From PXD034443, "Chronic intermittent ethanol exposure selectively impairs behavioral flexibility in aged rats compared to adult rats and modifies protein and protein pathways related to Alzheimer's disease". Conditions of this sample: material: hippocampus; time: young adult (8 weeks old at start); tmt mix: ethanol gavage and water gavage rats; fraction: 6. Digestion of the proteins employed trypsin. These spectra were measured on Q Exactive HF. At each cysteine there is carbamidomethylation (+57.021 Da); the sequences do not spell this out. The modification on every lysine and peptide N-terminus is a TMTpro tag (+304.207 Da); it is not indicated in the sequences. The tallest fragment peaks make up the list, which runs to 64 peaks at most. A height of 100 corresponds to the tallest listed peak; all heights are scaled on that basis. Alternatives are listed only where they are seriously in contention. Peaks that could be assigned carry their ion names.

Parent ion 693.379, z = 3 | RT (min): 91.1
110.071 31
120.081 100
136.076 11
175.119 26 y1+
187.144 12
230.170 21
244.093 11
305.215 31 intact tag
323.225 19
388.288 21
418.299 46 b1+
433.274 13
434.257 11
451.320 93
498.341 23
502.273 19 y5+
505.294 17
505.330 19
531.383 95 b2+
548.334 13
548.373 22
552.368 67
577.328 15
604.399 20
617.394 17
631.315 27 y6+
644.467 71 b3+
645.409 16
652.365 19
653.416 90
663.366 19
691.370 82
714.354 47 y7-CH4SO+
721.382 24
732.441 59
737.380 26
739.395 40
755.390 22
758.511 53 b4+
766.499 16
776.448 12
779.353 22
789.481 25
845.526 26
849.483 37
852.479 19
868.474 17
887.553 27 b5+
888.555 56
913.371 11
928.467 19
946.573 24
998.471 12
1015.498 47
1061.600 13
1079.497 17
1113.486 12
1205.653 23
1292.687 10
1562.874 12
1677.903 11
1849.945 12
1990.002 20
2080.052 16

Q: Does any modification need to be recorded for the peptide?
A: Yes, oxidation on M10.

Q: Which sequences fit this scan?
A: LIINELSNVM[+15.9949]EANAAR (0.99)

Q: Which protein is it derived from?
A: Importin 9 (Ipo9, D4A857), residues 920 to 935.

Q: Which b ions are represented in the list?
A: b1, b2, b3, b4 and b5.